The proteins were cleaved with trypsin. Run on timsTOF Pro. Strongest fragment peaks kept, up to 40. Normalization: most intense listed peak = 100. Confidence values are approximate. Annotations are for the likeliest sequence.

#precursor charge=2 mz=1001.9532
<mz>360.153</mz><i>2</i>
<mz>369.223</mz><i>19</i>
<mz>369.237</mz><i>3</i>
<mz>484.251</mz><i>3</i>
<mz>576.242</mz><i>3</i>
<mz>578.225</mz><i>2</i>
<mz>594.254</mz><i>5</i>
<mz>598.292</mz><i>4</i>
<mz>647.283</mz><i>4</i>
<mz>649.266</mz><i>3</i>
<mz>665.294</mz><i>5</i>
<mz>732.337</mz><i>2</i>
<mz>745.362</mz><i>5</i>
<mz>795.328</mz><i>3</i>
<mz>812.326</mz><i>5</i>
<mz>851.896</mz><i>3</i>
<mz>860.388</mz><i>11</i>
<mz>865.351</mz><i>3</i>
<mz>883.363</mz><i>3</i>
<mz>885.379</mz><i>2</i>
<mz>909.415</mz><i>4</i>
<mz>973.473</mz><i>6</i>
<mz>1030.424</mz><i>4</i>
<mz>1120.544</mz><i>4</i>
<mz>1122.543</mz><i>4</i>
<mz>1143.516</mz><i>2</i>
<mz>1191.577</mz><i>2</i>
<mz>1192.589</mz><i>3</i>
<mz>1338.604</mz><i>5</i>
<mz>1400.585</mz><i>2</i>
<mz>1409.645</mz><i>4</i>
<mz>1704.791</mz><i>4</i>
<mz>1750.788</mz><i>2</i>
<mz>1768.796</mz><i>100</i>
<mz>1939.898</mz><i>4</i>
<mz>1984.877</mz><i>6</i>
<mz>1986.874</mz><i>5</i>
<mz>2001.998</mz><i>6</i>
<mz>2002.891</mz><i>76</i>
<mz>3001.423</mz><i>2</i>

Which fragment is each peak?
int(FPD) 360.153, y3 369.223, y4 484.251, b5-18 576.242, int(PDFAM[+15.9949]) 578.225, b5 594.254, y5 598.292, b6-18 647.283, int(PDFAM[+15.9949]A) 649.266, b6 665.294, y6 745.362, b7 812.326, y7 860.388, b8-18 865.351, b8 883.363, y8 973.473, b9 1030.424, y9 1120.544, b10 1143.516, y10 1191.577, y10 13C 1192.589, y11 1338.604, y12 1409.645, y15-64 1704.791, y15-18 1750.788, y15 1768.796, prec 2002.891

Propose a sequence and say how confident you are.
#1 SFPDFAM[+15.9949]AFLDFNDPPR - very strong, 99%

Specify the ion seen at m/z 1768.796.
At m/z 1768.796 the ion is y15, which denotes the last 15 residues (PDFAMAFLDFNDPPR), charge 1+.

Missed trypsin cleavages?
No missed sites.